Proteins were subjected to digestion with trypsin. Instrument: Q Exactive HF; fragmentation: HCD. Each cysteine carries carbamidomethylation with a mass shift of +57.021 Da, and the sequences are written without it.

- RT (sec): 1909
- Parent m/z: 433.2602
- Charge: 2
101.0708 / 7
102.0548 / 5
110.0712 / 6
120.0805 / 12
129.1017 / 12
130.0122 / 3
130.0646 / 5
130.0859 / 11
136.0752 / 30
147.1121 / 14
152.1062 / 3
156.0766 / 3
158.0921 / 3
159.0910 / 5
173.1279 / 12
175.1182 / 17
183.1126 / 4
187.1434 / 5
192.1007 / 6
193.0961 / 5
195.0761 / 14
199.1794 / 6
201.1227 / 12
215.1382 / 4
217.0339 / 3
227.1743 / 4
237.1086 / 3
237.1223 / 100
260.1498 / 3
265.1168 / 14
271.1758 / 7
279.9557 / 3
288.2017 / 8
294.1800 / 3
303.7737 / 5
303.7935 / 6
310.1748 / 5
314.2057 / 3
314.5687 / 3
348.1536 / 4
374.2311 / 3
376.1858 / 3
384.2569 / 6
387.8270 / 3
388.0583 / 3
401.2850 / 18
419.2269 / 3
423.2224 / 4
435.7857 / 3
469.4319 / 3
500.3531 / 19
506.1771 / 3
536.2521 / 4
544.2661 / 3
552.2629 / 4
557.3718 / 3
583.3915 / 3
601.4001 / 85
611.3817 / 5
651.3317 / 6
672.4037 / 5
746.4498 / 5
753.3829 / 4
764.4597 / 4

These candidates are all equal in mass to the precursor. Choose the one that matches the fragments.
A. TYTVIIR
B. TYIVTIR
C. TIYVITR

A; TYTVIIR.

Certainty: 99%
Peak labels:
mz,ion
136.0752,imm. Y
158.0921,y1-NH3
173.1279,int TV-CO
175.1182,y1
183.1126,int TV-H2O
199.1794,int II-CO
201.1227,int TV
227.1743,int II
237.1223,a2
265.1168,b2
271.1758,y2-NH3
288.2017,y2
314.2057,int TVI
348.1536,b3-H2O
384.2569,y3-NH3
401.2850,y3
500.3531,y4
583.3915,y5-H2O
601.4001,y5
746.4498,y6-H2O
764.4597,y6